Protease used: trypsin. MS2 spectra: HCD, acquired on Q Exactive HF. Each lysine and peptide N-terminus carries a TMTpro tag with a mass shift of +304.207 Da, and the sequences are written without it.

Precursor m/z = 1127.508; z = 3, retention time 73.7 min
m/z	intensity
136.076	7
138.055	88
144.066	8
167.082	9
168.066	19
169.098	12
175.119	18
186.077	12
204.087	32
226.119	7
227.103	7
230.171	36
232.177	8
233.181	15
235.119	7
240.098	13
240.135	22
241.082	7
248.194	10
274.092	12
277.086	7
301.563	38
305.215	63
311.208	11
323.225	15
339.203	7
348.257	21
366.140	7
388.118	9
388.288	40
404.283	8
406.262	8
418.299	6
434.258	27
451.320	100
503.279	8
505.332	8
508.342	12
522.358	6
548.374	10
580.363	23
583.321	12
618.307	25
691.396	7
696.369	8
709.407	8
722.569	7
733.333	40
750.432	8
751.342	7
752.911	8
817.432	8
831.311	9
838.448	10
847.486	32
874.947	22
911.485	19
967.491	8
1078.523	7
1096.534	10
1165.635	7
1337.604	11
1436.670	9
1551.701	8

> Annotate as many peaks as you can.
y1 451.32; cleaved tag 305.22; b4-H3PO4 733.33; b1 434.26; b3-H3PO4 618.31; y2 580.36; b10-H3PO4++ 874.95; b5-H3PO4++ 583.32; y9-H3PO4 1337.60; y4 838.45; y6 1096.53; y10-H3PO4 1436.67; b4 831.31; y3 709.41; a1 406.26; b9-H3PO4++ 817.43; b8-H3PO4++ 752.91; b2-H3PO4 503.28; y11-H3PO4 1551.70; y5 967.49; b7-H3PO4++ 696.37; b5-H3PO4 1165.64; y6-H2O 1078.52; y3-H2O 691.40

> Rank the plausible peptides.
ES(ph)DDKPEIEDVGS(ph)DEEEEEK (high)